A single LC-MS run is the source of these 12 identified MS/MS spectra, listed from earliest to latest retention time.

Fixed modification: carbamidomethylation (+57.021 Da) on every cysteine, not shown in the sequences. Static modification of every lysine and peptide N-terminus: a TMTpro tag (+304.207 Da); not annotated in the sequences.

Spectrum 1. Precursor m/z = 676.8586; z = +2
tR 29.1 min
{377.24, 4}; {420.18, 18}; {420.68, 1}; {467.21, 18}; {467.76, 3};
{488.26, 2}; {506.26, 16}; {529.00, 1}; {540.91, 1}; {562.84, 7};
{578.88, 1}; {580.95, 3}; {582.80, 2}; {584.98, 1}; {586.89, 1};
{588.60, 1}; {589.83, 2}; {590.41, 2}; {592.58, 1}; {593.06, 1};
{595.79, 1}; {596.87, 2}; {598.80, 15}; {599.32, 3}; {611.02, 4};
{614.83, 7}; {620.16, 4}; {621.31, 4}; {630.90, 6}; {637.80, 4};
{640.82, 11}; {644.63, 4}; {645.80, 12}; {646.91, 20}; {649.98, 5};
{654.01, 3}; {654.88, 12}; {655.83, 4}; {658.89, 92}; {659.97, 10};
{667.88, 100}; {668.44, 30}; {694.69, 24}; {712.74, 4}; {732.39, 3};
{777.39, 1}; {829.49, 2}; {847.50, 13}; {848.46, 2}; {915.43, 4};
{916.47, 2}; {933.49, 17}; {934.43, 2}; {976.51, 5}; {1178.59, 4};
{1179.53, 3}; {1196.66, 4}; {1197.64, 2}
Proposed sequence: DGVRDETTR
Confidence in the match: very strong
Peak annotations:
667.88,prec-H2O 2+
467.21,y8 2+
420.18,b1
933.49,y8
506.26,y4
847.50,b5
976.51,b6
377.24,y3
915.43,y8-H2O
1178.59,b8
1179.53,b8 iso1
732.39,b4
829.49,b5-H2O
934.43,y8 iso1
848.46,b5 iso1

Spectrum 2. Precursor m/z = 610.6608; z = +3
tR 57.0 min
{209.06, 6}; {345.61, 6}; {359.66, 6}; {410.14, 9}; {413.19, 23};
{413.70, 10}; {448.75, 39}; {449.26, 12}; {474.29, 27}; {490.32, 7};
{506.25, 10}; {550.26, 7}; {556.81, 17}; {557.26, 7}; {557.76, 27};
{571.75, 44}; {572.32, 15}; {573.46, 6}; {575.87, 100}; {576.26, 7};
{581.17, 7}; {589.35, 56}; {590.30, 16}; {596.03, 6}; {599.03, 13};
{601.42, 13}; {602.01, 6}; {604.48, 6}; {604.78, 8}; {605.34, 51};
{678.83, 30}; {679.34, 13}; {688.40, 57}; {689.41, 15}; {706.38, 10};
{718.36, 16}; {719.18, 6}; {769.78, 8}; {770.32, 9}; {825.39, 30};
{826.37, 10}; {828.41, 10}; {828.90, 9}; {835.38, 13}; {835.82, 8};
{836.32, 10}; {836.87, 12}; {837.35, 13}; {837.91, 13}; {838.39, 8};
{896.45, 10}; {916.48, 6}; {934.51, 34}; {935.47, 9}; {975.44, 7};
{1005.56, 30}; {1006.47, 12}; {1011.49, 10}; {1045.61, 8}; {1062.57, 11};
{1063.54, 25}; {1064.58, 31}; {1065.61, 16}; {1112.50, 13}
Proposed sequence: GQDITDAHVDSLVR
Confidence in the match: very strong
Peak annotations:
688.40,y6
589.35,y5
605.34,b3
571.75,b8 2+
448.75,y8 2+
934.51,b6
825.39,y7
1005.56,b7
678.83,b10 2+
474.29,y4
413.19,y7 2+
556.81,y10 2+
718.36,b4
590.30,y5 iso1
689.41,y6 iso1
1112.50,y10
1006.47,b7 iso1
826.37,y7 iso1
1011.49,y9
506.25,y9 2+
896.45,y8
828.41,b13 2+
935.47,b6 iso1
490.32,b2
359.66,b4 2+
719.18,b4 iso1
916.48,b6-H2O

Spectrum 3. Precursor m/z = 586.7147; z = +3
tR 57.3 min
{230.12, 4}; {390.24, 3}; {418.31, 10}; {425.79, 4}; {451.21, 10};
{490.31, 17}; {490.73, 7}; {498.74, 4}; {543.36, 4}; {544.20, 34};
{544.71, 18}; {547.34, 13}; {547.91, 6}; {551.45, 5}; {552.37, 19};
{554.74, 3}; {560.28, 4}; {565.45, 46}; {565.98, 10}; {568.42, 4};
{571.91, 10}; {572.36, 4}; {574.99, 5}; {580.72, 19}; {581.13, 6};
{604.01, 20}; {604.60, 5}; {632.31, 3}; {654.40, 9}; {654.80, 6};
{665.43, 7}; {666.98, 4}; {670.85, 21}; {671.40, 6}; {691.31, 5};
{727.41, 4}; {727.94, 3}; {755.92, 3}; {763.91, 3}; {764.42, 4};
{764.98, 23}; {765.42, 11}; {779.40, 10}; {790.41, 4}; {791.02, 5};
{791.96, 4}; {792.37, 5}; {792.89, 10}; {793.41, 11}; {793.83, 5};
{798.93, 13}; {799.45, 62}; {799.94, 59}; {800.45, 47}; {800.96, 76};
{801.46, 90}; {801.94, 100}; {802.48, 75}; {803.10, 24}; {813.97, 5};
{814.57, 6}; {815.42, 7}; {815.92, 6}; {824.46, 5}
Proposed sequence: IKENLTK
Confidence in the match: strong
Peak annotations:
670.85,y6 2+
604.01,b5 2+
580.72,prec-H2O 3+
552.37,y2
490.31,b3 2+
547.34,b4 2+
451.21,y1
779.40,y4
418.31,b1
654.40,b6 2+
665.43,y3

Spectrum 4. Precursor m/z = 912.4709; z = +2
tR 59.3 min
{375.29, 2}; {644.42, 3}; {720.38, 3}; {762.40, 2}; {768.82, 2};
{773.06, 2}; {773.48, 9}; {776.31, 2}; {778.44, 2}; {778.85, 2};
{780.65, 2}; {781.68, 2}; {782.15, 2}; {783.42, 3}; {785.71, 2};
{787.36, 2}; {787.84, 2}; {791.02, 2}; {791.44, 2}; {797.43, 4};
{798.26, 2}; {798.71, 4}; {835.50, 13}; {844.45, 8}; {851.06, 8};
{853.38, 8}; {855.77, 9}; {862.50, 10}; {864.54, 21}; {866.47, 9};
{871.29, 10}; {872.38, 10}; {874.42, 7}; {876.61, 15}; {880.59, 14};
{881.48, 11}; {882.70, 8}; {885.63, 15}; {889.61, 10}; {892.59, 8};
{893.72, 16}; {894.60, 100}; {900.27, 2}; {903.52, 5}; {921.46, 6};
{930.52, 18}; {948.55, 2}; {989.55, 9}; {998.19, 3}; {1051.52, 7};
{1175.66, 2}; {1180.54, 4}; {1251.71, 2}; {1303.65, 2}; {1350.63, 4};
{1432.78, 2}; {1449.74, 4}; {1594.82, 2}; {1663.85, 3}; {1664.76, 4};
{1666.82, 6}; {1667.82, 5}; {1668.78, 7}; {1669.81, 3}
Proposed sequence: SEQADTDEAVVSLR
Confidence in the match: strong
Peak annotations:
835.50,b5
773.48,y7
989.55,y9
1051.52,b7
903.52,prec-H2O 2+
1350.63,b10
1180.54,b8
1449.74,b11
644.42,y6
720.38,b4
1251.71,b9
1303.65,y12
1175.66,y11
375.29,y3

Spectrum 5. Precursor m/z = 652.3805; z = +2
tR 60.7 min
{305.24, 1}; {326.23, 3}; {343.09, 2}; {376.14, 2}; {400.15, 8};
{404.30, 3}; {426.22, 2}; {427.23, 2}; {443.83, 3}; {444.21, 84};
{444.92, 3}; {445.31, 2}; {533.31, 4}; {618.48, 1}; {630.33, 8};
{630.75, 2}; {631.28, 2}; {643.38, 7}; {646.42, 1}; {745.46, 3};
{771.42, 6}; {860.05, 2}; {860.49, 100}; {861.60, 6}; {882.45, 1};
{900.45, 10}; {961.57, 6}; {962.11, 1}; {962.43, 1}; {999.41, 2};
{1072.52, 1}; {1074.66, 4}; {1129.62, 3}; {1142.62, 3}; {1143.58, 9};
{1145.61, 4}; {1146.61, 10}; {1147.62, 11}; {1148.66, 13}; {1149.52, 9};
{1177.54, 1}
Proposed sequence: VELVDTPAR
Confidence in the match: very strong
Peak annotations:
860.49,b5
444.21,y4
900.45,y8
643.38,prec-H2O 2+
771.42,y7
861.60,b5 iso1
961.57,b6
533.31,b2
326.23,y3-NH3
1129.62,b8
745.46,b4
404.30,b1
376.14,a1
426.22,y4-H2O
646.42,b3
882.45,y8-H2O

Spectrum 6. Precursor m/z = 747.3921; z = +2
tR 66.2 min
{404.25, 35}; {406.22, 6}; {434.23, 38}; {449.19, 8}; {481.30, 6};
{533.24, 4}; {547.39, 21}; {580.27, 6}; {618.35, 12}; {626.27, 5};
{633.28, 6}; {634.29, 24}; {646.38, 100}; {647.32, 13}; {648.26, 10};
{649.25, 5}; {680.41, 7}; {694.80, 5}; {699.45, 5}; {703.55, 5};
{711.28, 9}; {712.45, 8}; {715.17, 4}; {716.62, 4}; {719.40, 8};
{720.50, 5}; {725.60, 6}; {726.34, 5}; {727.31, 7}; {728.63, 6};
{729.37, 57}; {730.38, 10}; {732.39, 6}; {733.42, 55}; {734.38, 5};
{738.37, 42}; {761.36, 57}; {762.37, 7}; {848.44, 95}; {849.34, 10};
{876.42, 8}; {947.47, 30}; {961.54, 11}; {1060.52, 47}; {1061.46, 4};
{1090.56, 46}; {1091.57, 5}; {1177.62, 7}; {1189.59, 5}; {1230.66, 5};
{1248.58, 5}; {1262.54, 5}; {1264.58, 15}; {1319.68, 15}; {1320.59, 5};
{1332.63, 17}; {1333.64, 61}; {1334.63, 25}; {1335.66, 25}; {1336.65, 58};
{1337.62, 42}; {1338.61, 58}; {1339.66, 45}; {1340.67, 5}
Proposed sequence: EIADDLESAAR
Confidence in the match: very strong
Peak annotations:
646.38,y6
848.44,b5
761.36,y7
733.42,b4
1060.52,y10
1090.56,b7
738.37,prec-H2O 2+
434.23,b1
404.25,y4
947.47,y9
547.39,b2
1319.68,b10
647.32,y6 iso1
618.35,b3
961.54,b6
849.34,b5 iso1
876.42,y8
1177.62,b8
762.37,y7 iso1
406.22,a1
1248.58,b9
1091.57,b7 iso1
1230.66,b9-H2O
1320.59,b10 iso1
734.38,b4 iso1
1061.46,y10 iso1
533.24,y5

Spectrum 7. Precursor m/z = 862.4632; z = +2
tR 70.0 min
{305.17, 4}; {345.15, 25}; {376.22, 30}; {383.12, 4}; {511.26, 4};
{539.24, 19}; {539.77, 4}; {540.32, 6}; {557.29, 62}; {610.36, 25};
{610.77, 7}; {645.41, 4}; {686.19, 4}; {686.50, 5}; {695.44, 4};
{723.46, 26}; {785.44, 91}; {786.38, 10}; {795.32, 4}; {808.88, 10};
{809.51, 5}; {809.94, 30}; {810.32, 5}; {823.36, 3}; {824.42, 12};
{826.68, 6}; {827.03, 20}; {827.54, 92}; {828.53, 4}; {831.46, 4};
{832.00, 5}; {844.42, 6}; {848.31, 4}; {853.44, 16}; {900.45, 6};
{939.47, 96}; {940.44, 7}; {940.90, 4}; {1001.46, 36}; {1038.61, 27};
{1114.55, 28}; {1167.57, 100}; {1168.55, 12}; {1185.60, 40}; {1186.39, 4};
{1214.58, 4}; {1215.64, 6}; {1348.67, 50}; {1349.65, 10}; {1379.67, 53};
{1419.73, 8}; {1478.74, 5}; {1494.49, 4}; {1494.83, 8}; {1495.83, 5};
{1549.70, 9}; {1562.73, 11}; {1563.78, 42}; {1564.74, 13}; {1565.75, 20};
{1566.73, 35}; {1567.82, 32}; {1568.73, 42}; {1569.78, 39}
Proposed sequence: AYALTDVEPDVAR
Confidence in the match: very strong
Peak annotations:
1167.57,b8
939.47,b6
785.44,y7
557.29,y5
1379.67,b10
1348.67,y12
1185.60,y11
1001.46,y9
376.22,b1
1114.55,y10
1038.61,b7
723.46,b4
610.36,b3
345.15,y3
539.24,b2
853.44,prec-H2O 2+
824.42,b5
786.38,y7 iso1
1349.65,y12 iso1
1549.70,b12
940.44,b6 iso1
900.45,y8
1478.74,b11
686.19,y6
511.26,a2
695.44,a4

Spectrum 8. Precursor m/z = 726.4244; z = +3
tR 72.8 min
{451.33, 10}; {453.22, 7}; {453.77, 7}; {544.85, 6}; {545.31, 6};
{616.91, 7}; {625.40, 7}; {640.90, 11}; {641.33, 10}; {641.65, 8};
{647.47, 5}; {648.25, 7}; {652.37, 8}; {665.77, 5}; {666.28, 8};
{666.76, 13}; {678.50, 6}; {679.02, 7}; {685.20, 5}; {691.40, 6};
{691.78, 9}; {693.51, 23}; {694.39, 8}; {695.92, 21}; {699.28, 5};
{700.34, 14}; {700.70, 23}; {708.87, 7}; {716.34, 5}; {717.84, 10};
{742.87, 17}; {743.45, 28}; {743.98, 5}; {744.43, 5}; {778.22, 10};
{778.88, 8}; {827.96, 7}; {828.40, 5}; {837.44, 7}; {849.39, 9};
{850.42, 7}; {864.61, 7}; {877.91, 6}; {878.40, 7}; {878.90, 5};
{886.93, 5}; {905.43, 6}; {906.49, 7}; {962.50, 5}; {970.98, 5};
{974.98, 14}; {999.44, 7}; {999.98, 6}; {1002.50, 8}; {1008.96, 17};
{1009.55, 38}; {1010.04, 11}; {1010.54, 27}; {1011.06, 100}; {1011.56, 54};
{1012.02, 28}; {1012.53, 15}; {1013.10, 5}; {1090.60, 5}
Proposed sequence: TVWLAGRPSPDLEK
Confidence in the match: strong
Peak annotations:
693.51,y3
742.87,b11 2+
451.33,y1
694.39,y3 iso1
905.43,y5
691.40,b3

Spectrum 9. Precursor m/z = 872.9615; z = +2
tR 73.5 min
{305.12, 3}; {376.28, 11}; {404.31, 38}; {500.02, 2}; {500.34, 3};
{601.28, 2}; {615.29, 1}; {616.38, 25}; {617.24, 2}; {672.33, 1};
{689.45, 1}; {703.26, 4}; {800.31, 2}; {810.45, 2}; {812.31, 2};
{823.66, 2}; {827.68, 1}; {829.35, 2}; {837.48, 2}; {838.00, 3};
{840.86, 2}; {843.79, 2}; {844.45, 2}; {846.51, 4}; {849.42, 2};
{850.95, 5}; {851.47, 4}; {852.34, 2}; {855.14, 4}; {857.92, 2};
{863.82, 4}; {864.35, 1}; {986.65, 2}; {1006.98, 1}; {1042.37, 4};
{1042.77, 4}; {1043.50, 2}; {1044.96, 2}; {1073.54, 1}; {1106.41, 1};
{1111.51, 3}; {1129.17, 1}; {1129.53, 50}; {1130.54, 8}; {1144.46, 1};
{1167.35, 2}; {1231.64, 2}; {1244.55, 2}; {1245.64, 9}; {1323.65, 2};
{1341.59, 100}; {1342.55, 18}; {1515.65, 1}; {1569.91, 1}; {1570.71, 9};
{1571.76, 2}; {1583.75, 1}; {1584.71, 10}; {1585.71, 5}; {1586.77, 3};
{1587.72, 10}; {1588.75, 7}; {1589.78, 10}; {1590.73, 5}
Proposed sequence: VPDSPWSATPIDR
Confidence in the match: very strong
Peak annotations:
1341.59,y12
1129.53,y10
404.31,b1
616.38,b3
376.28,a1
1570.71,b12
1245.64,b9
1130.54,y10 iso1
703.26,b4
1042.37,y9
863.82,prec-H2O 2+
1111.51,y10-H2O
500.34,y4
1571.76,b12 iso1
617.24,b3 iso1

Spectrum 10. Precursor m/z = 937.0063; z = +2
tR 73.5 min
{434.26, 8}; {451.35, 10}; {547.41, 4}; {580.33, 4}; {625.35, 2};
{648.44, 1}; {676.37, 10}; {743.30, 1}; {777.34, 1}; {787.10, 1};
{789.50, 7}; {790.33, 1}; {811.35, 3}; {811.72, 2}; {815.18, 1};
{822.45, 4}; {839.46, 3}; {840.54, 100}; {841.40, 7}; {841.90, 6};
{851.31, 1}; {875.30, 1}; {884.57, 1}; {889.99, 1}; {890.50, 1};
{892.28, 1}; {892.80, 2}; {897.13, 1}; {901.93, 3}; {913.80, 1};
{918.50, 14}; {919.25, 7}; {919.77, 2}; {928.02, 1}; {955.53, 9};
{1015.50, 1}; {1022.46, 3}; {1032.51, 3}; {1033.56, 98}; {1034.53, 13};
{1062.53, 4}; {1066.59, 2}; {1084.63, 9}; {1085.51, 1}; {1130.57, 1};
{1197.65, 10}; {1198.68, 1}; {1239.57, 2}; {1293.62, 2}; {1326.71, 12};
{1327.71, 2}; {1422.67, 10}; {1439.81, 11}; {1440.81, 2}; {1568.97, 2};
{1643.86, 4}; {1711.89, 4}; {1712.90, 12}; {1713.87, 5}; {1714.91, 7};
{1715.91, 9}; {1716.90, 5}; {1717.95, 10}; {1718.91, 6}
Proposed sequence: EIELEDPYEK
Confidence in the match: very strong
Peak annotations:
840.54,y4
1033.56,b6
918.50,b5
1034.53,b6 iso1
1326.71,y8
1439.81,y9
1422.67,b9
451.35,y1
1197.65,y7
676.37,b3
1084.63,y6
955.53,y5
434.26,b1
841.40,y4 iso1
789.50,b4
547.41,b2
580.33,y2
822.45,y4-H2O
1293.62,b8
1440.81,y9 iso1
1327.71,y8 iso1
1066.59,y6-H2O
1085.51,y6 iso1
1198.68,y7 iso1
790.33,b4 iso1
648.44,a3
1130.57,b7

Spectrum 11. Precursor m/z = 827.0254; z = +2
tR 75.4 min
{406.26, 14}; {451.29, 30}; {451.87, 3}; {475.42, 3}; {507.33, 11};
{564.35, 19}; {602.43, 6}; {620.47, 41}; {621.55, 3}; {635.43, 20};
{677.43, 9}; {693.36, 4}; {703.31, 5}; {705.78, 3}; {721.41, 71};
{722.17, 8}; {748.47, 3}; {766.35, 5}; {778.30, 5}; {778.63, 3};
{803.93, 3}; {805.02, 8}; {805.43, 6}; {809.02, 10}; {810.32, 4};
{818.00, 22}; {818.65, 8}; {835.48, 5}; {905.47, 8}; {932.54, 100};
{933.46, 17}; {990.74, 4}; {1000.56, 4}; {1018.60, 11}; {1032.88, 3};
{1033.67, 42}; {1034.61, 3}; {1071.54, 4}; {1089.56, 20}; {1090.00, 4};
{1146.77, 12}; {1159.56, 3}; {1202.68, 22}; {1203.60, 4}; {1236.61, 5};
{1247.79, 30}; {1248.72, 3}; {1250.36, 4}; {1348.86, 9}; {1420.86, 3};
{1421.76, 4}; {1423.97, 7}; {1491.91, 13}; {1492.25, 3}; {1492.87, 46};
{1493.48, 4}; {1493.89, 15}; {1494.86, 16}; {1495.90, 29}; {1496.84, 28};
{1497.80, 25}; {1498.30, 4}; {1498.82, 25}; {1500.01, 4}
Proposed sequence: TTLTPSLALK
Confidence in the match: very strong
Peak annotations:
932.54,y6
721.41,b4
1033.67,y7
620.47,b3
451.29,y1
1247.79,y9
1202.68,b9
818.00,prec-H2O 2+
635.43,y3
1089.56,b8
564.35,y2
933.46,y6 iso1
406.26,b1
1146.77,y8
1018.60,b7
507.33,b2
905.47,b6
602.43,b3-H2O
703.31,b4-H2O
835.48,y5
1000.56,b7-H2O
1203.60,b9 iso1
1071.54,b8-H2O
693.36,a4
1034.61,y7 iso1
621.55,b3 iso1
1248.72,y9 iso1
748.47,y4

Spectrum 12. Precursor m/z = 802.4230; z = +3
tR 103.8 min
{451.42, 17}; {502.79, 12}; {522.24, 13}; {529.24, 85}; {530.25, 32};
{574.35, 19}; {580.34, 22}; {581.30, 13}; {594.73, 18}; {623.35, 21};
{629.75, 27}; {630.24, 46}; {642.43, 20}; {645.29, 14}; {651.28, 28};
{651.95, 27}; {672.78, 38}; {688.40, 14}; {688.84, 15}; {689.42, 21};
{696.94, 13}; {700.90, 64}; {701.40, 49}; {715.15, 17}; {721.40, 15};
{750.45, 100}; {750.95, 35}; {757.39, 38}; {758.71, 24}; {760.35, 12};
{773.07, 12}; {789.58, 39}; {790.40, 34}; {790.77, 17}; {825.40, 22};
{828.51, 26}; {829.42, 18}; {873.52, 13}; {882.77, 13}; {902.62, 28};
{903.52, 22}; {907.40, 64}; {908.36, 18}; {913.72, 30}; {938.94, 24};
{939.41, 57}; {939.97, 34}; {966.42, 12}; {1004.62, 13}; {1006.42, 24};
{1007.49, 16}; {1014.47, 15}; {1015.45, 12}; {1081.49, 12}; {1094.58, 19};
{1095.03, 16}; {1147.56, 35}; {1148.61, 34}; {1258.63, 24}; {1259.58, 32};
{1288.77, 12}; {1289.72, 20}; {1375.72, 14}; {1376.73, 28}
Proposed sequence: QWGLLTGSPFWADLPAADR
Confidence in the match: very strong
Peak annotations:
529.24,y5
939.41,b14 2+
630.24,y11 2+
789.58,b4 or b11 2+
757.39,y7
1147.56,b8
530.25,y5 iso1
902.62,b5
828.51,y8
1258.63,y11
825.40,b12 2+
623.35,b9 2+
642.43,y6
829.42,y8 iso1
1014.47,y9
882.77,b13 2+
873.52,b13-H2O 2+
1015.45,y9 iso1

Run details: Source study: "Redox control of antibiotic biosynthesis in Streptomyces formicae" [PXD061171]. Sample organism: Streptomyces formicae. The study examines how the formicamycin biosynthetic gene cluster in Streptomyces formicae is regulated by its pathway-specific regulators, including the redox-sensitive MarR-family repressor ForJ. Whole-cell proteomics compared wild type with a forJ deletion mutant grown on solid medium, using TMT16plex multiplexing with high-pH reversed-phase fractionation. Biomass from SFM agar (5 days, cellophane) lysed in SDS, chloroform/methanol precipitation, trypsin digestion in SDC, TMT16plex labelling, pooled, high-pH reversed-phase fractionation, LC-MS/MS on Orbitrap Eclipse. Recorded for this sample: material: whole-cell biomass; medium: SFM agar; time: 5 days growth. Digestion of the proteins employed trypsin. MS/MS on Orbitrap Eclipse, fragmentation by CID. Fragment masses are of low resolution, good to about 0.5 m/z.